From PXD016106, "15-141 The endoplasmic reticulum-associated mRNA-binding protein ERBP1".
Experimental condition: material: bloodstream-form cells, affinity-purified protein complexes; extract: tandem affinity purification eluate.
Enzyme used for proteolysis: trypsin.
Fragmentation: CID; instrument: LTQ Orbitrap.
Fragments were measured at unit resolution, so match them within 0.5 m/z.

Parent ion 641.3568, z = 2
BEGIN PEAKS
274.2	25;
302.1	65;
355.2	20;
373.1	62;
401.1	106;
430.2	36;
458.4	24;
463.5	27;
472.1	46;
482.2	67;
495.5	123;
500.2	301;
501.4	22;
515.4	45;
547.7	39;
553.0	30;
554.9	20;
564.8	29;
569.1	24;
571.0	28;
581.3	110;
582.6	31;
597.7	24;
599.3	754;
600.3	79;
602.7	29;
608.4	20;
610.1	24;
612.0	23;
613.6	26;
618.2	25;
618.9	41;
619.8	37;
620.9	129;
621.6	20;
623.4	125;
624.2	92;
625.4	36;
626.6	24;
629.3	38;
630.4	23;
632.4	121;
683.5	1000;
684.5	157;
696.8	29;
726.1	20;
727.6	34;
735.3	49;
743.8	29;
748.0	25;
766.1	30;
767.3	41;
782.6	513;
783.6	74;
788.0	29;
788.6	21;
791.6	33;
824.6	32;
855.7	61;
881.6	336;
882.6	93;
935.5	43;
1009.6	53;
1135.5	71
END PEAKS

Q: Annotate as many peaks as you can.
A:
- y4, 458.4
- y5 +G, 515.4
- y7 +PA, 683.5
- y8 +V, 782.6
- y9 +V, 881.6
- b3 +ADD, 302.1
- b4 +V, 401.1
- b5 +V, 500.2
- b6 +V, 599.3
- b8 +PA, 767.3
- b9 +G, 824.6
- b12 +PTI, 1135.5
- b5-H2O, 482.2
- b6-H2O, 581.3
- a3, 274.2
- a4, 373.1
- precursor-H2O^2, 632.4
- b5+i, 501.4
- b6+i, 600.3
- y7+i, 684.5
- y8+i, 783.6
- y9+i, 882.6

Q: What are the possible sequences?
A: ADDVVVPAGPTIK, probability 0.99

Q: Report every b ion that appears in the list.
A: b3, b4, b5, b6, b8, b9 and b12.

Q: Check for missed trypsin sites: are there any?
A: None.

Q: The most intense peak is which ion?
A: The peak at m/z 683.5 is assigned to y7, which represents the last 7 residues (PAGPTIK), charge 1+.